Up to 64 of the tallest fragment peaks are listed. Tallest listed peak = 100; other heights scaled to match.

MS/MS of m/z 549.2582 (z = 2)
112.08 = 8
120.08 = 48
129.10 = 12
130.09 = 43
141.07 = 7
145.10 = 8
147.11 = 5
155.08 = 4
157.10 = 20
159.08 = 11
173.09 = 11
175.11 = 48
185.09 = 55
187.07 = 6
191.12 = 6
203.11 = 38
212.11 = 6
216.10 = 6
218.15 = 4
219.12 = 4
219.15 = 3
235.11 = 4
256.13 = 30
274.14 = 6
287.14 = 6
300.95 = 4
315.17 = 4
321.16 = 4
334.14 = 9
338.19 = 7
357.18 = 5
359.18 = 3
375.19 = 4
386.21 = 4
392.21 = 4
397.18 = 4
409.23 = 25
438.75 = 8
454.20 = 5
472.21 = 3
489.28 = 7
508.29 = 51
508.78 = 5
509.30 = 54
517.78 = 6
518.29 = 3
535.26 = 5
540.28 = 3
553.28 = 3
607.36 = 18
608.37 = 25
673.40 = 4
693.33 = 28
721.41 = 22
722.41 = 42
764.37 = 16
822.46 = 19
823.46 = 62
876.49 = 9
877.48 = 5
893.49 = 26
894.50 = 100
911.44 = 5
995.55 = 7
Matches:
#1 ADFAGTGEMAK, near certain, 99%
Precursor mass error: +14.5 ppm
Explained intensity: 19%
Cleavages seen: 6 of 10
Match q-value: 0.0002
Measured neutral mass: 1096.502 Da
Residues the ladder does not order: A1-D2, G5-T6, G7-M9
Ion assignments: 120.08 [immonium F]; 129.10 [y(1)-H2O]; 130.09 [y(1)-NH3]; 147.11 [y(1)]; 159.08 [a(2)]; 187.07 [b(2)]; 218.15 [y(2)]; 334.14 [b(3)]; 535.26 [y(5)]; 693.33 [y(7)]; 764.37 [y(8)]; 911.44 [y(9)]

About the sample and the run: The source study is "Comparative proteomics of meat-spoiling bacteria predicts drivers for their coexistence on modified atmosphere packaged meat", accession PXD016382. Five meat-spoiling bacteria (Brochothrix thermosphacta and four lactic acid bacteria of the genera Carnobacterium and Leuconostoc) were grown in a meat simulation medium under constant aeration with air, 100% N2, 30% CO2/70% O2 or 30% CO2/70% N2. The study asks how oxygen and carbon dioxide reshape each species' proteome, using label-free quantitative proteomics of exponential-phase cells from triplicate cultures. Experimental condition: material: bacterial cells; medium: meat simulation medium; time: exponential growth phase. Peptides were generated by digestion with trypsin. Fragment spectra were generated by HCD and measured on Q Exactive HF-X.